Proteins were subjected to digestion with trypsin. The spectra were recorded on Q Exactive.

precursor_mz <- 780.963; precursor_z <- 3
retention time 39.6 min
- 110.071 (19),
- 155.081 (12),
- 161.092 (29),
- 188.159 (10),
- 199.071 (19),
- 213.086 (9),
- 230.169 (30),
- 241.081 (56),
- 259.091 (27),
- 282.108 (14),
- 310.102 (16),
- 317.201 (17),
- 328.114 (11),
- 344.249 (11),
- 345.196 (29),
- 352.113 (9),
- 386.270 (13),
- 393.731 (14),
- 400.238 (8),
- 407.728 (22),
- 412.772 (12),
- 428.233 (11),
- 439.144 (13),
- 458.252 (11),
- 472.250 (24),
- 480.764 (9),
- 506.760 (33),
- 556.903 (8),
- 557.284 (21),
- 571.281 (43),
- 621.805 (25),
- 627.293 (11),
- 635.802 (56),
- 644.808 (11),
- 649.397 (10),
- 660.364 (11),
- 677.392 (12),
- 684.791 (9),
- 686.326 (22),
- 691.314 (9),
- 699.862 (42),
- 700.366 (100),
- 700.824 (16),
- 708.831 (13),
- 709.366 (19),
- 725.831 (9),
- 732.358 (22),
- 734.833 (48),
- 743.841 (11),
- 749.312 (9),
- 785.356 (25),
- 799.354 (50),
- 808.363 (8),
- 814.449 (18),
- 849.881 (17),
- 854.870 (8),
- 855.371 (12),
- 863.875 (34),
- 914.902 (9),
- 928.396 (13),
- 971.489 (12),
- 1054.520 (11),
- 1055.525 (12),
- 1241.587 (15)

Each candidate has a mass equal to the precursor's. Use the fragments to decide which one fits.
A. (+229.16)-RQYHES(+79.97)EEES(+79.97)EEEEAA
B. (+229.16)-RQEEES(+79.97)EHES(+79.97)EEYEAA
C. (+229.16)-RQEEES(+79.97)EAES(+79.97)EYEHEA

(+229.16)-RQYHES(+79.97)EEES(+79.97)EEEEAA, candidate A. How many b and y ions match? 8 for A, 2 for B and 1 for C.

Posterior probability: 0.99
Labelled peaks: 161.092 y2, 386.270 b1, 677.392 b3, 814.449 b4, 407.728 b4^2+, 472.250 b5^2+, 684.791 b8^2+, 749.312 b9^2+, 660.364 b3-NH3, 506.760 b6-H3PO4^2+, 571.281 b7-H3PO4^2+, 635.802 b8-H3PO4^2+, 649.397 a3, 110.071 immonium H, 230.169 cleaved tag